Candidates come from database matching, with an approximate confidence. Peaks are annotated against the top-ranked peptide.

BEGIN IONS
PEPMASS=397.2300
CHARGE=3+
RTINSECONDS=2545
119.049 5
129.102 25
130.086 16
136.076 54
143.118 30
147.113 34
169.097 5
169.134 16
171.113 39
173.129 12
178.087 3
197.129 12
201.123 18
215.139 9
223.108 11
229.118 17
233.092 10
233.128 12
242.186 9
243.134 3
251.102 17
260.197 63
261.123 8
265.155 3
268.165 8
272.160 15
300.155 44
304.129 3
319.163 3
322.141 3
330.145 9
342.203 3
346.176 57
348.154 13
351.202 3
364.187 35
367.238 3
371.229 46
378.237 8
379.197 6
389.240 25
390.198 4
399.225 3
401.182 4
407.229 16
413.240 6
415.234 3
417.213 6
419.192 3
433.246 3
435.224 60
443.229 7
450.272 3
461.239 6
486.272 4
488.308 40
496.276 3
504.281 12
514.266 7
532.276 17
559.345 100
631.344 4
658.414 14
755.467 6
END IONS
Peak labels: y1 +K at 147.113; y2 +L at 260.197; y3 +E at 389.240; y4 +V at 488.308; y5 +A at 559.345; y6 +V at 658.414; y7 +P at 755.467; y7++ at 378.237; b2 +YS at 251.102; b3 +L at 364.187; b4 +A at 435.224; b5 +P at 532.276; b6 +V at 631.344; y1-H2O at 129.102; y1-NH3 at 130.086; y2-H2O at 242.186; y3-H2O at 371.229; b2-H2O at 233.092; b3-H2O at 346.176; b4-H2O at 417.213; b5-H2O at 514.266; a2 at 223.108; a4 at 407.229; a5 at 504.281; internal VA-CO at 143.118; internal AP at 169.097; internal PV-CO at 169.134; internal VA at 171.113; internal SL-CO at 173.129; internal PV at 197.129; internal SL at 201.123; internal EL-CO at 215.139; internal VE at 229.118; internal EL at 243.134; internal APV at 268.165; internal SLA at 272.160; internal AVE at 300.155; internal VEL at 342.203; internal VAVE at 399.225; internal AVEL at 413.240; internal PVAVE at 496.276; Imm-Y at 136.076
Candidate sequences:
1. YSLAPVAVELK	90%
Formula: C56H92N12O16
Theoretical neutral mass: 1188.6754 Da
Intensity explained: 90%
Order not shown by the fragments: Y1-S2

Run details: Biological source: Homo sapiens. Proteolysis: trypsin. Fragmentation used: HCD.